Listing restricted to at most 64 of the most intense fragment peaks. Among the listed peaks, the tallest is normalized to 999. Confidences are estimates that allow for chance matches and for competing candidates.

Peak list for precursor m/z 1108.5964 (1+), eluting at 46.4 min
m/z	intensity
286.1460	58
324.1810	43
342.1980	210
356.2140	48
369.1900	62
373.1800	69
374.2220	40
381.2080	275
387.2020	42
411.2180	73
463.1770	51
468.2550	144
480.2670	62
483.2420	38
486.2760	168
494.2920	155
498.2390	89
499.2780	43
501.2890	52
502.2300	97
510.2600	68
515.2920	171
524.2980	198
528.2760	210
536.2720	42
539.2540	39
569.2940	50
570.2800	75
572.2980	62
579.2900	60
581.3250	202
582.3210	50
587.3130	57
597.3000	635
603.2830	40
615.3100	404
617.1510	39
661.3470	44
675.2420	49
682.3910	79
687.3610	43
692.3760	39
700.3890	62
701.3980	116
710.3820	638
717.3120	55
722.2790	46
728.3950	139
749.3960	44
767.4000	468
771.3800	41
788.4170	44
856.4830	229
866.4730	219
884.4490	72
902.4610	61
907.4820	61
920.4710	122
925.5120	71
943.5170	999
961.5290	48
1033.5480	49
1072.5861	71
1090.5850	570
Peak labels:
ion	m/z
b3	342.1980
internal WSI-H2O	369.1900
internal VWS	373.1800
y3	381.2080
internal WSI	387.2020
y4	494.2920
b4-H2O	510.2600
internal WSIK	515.2920
b4	528.2760
y5	581.3250
y5 iso1	582.3210
a5	587.3130
b5-H2O	597.3000
b5	615.3100
a6	700.3890
b6-H2O	710.3820
b6	728.3950
y6-H2O	749.3960
y6	767.4000
b7	856.4830
y7	866.4730
b8-H2O	925.5120
b8	943.5170
y8-H2O	961.5290
parent-H2O	1090.5850
Best candidate: EIVWSIKSF [almost certain]
Mods: none | Calculated monoisotopic mass: 1107.5964 Da | Mass error: -6.6 ppm | Share of listed intensity explained: 70% | Backbone bonds with an ion: 7 of 8 | Protein's organism: Homo sapiens | Measured neutral mass: 1107.589 Da | Order taken from the database: E1-I2

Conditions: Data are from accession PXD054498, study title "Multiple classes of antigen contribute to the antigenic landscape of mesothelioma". Species of origin: Homo sapiens. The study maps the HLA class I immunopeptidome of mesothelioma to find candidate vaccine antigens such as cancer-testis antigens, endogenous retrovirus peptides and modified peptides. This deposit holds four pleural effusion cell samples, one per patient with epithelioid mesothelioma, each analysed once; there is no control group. Experimental condition: material: pleural effusion cells; clinical group: epithelioid malignant pleural mesothelioma; extract: HLA class I peptides (W6/32 immunoprecipitation). Proteolytic digestion was not part of the sample preparation. The mass spectrometer was Bruker Daltonics timsTOF series.